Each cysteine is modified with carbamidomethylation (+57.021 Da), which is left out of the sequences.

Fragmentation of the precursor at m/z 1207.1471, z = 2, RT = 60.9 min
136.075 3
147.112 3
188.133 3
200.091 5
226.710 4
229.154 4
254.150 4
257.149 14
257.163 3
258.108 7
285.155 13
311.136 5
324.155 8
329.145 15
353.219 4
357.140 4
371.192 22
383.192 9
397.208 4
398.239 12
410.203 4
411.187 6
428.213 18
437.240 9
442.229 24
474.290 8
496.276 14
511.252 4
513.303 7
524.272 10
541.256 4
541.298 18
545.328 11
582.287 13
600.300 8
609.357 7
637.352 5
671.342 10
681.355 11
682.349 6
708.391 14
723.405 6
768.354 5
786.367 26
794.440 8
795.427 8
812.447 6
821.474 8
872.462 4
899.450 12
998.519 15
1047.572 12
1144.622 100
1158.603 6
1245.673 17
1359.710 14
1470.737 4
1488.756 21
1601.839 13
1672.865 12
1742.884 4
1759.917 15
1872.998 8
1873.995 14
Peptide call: IE(me)NAVLSALENTPPELYADIVK (confidence 90%)
Modifications: methylation on E2
Elemental formula: C109H177N25O36
Intensity explained: 75%
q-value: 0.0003
Order not shown by the fragments: I1-E2, P14-E15, D19-V21
Marked peaks: immonium Y = 136.075, y1 = 147.112, a2 = 229.154, b2 = 257.149, internal E(me)N = 258.108, internal NAV = 285.155, internal E(me)NA-H2O = 311.136, internal PPE = 324.155, internal E(me)NA = 329.145, b3 = 371.192, internal NAVL = 398.239, internal NTPP = 410.203, internal E(me)NAV = 428.213, internal PPEL = 437.240, b4 = 442.229, y4 = 474.290, a5 = 513.303, b5-NH3 = 524.272, b5 = 541.298, y5 = 545.328, internal PPELY = 600.300, b6-NH3 = 637.352, internal PPELYA = 671.342, y6 = 708.391, b7-H2O = 723.405, b8-H2O = 794.440, b8-NH3 = 795.427, b8 = 812.447, y7 = 821.474, y9 = 1047.572, y10 = 1144.622, y11 = 1245.673, y12 = 1359.710, y13-H2O = 1470.737, y13 = 1488.756, y14 = 1601.839, y15 = 1672.865, y16-NH3 = 1742.884, y16 = 1759.917, y17 = 1872.998, y17 13C = 1873.995

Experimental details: Sample source (organism): Prevotella intermedia ATCC 25611 = DSM 20706. Cleaved with trypsin. Data acquired on Orbitrap Fusion Lumos.